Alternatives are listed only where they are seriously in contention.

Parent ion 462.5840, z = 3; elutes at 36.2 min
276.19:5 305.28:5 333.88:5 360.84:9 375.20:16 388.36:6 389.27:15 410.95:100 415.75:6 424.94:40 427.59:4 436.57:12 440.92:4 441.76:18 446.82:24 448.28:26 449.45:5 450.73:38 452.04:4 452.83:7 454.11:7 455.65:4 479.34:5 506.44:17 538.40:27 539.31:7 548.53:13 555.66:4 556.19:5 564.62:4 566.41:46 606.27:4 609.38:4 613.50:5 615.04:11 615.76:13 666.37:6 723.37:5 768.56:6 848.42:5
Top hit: (tmtpro)-SSSPGGAYVTR 99%
Theoretical neutral mass: 1384.7271 Da
Precursor mass error: +2.2 ppm
Intensity explained: 59%
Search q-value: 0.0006
From protein: Vimentin (Vim, P20152)
Protein positions: 54-64
Species: Mus musculus
Neutral mass: 1384.730 Da
Specificity: one end was not made by the enzyme
Fragment annotation:
276.19,y2
305.28,y5++
333.88,y6++
360.84,b5++
375.20,y3
389.27,b6++
410.95,y8++
415.75,b7-H2O++
424.94,b7++
479.34,b2
506.44,b8++
538.40,y4
539.31,y4 13C
566.41,b3
609.38,y5
666.37,y6
723.37,y7
848.42,b7

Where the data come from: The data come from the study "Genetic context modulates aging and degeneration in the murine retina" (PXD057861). The sample comes from Mus musculus. Recorded for this sample: material: retina; mixed conditions: nine mouse strains at 4, 12 and 18 months, both sexes, plus pooled carrier channel. The protease here was trypsin. The mass spectrometer used was Orbitrap Eclipse, with CID as the fragmentation method. Fragment tolerance: 0.5 m/z.